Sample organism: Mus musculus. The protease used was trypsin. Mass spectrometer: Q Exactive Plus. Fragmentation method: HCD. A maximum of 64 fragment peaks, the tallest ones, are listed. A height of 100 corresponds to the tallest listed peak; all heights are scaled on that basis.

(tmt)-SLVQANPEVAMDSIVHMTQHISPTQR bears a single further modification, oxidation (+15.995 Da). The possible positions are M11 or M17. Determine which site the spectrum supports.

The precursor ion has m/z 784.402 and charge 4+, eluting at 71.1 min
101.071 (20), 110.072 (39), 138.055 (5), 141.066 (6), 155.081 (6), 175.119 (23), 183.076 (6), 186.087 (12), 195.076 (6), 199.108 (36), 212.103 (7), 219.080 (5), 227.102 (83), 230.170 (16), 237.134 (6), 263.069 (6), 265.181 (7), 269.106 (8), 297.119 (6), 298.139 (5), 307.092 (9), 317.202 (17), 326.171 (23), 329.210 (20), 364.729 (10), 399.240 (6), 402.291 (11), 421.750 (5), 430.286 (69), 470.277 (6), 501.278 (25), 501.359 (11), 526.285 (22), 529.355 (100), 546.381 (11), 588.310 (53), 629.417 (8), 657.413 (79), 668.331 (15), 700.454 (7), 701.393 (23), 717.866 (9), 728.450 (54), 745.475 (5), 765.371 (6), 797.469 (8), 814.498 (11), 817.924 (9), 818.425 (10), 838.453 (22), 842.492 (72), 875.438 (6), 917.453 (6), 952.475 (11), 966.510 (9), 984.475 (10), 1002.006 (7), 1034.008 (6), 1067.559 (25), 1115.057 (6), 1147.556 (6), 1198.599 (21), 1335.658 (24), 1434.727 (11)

M11 is the site: (tmt)-SLVQANPEVAM(ox)DSIVHMTQHISPTQR. Putting the modification on M11 matches y11(2+) at 668.331, y10 at 1198.599 and y11 at 1335.658; putting it on M17 does not.

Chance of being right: 99%
Interpreted peaks: 175.12 (y1), 501.28 (y4), 588.31 (y5), 701.39 (y6), 838.45 (y7), 966.51 (y8), 1067.56 (y9), 1198.60 (y10), 1335.66 (y11), 668.33 (y11(2+)), 1434.73 (y12), 717.87 (y12(2+)), 817.92 (y14(2+)), 875.44 (y15(2+)), 984.48 (y17(2+)), 1034.01 (y18(2+)), 317.20 (b1), 430.29 (b2), 529.36 (b3), 657.41 (b4), 728.45 (b5), 842.49 (b6), 952.48 (y17-CH4SO(2+)), 1002.01 (y18-CH4SO(2+)), 402.29 (a2), 501.36 (a3), 629.42 (a4), 700.45 (a5), 814.50 (a6), 186.09 (AN internal), 199.11 (PT internal), 212.10 (NP internal), 219.08 (AM(ox) internal), 227.10 (PE internal), 237.13 (VH internal), 263.07 (M(ox)D internal), 269.11 (HM internal), 326.17 (PEV internal), 101.07 (imm(Q)), 110.07 (imm(H)), 230.17 (whole tag), 818.43 (y14(2+) 13C)